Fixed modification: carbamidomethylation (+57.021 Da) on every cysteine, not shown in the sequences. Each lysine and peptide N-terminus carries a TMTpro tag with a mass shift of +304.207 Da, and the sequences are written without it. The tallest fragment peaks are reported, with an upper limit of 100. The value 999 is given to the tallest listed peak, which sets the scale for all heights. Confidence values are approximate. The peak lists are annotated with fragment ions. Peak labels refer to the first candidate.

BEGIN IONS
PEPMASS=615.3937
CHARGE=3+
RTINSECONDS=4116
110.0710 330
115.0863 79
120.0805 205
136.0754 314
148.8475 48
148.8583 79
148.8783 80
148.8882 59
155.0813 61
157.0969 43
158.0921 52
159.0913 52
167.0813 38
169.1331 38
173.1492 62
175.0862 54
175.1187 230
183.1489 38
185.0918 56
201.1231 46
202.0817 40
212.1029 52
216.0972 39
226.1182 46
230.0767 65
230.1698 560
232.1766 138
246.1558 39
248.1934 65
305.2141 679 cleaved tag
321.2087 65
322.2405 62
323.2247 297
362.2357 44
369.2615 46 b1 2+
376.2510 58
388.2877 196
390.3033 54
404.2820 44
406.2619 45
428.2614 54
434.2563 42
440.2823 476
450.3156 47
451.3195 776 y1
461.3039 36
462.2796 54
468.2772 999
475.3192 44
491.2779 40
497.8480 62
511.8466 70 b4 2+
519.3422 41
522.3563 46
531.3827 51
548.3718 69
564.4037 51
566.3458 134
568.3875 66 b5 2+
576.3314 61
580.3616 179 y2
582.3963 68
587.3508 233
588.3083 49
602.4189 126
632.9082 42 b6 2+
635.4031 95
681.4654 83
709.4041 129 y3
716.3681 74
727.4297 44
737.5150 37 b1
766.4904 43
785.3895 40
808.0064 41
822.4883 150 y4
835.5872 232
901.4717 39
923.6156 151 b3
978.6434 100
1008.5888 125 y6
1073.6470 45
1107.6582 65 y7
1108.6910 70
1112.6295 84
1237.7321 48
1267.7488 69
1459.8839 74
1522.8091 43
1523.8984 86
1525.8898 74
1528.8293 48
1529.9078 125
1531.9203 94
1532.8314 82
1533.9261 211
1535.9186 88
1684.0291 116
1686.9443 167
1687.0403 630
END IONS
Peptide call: KVSVLEEK
Probability correct: 99%
Modified residues: only the fixed ones; Elemental formula: C65[13C]21H149N13[15N]6O23; Monoisotopic mass: 1843.1600 Da; Error: -0.4 ppm; Cleavages seen: 7 of 7; Protein's organism: Mus musculus; Precursor neutral mass: 1843.159 Da

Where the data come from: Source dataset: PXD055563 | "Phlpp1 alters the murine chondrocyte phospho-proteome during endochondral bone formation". Origin (species): Mus musculus. Conditions of this sample: material: chondrocytes; extract: total protein (unenriched); fraction: 01. Digestion: trypsin. The instrument was Orbitrap Fusion Lumos.